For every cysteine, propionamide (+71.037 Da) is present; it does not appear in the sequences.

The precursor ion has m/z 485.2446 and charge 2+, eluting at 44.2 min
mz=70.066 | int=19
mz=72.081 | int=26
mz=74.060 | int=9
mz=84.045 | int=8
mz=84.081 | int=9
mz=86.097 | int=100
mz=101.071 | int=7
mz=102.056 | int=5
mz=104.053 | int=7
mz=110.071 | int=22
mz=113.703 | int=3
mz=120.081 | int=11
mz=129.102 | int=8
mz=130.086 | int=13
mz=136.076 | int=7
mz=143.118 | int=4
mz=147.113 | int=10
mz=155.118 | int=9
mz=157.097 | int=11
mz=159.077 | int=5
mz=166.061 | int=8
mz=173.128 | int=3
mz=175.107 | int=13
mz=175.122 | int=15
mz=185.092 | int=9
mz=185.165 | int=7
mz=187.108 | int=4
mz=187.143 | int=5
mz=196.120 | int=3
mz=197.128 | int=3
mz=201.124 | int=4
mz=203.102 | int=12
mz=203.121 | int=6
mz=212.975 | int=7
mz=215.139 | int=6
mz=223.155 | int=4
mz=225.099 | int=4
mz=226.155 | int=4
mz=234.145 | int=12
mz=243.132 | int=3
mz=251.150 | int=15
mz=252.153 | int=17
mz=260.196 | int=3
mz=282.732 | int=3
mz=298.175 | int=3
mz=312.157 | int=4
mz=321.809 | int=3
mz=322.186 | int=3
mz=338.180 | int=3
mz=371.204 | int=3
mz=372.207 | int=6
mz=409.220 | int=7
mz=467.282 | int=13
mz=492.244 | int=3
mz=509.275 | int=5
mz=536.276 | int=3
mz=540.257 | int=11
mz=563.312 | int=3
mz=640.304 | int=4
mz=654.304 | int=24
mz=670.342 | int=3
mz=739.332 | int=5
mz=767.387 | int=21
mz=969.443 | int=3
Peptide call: TTLNMSFR, 0.99
Modified residues: none
Intensity explained: 44%
Cleavages seen: 6 of 7
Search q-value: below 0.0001
Source protein: Vacuolar protein sorting 13 homolog A (VPS13A, F1MM35)
Location: 1390-1397
Taxon: Bos taurus
Observed mass: 968.475 Da
Peak assignments: [(74.060, "a1"), (86.097, "imm. L/I"), (104.053, "imm. M"), (120.081, "imm. F"), (175.107, "a2"), (175.122, "y1"), (185.092, "b2-H2O"), (187.143, "TL-CO internal"), (197.128, "TL-H2O internal"), (203.102, "b2"), (215.139, "TL internal"), (298.175, "b3-H2O"), (322.186, "y2"), (409.220, "y3"), (540.257, "y4"), (654.304, "y5"), (767.387, "y6")]

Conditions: This one is from Bos taurus. The sample: strain: German Holstein; material: kidney cortex and medulla; medium: total mixed ration, 15% crude protein. Protease used: trypsin. Recorded on Q Exactive HF.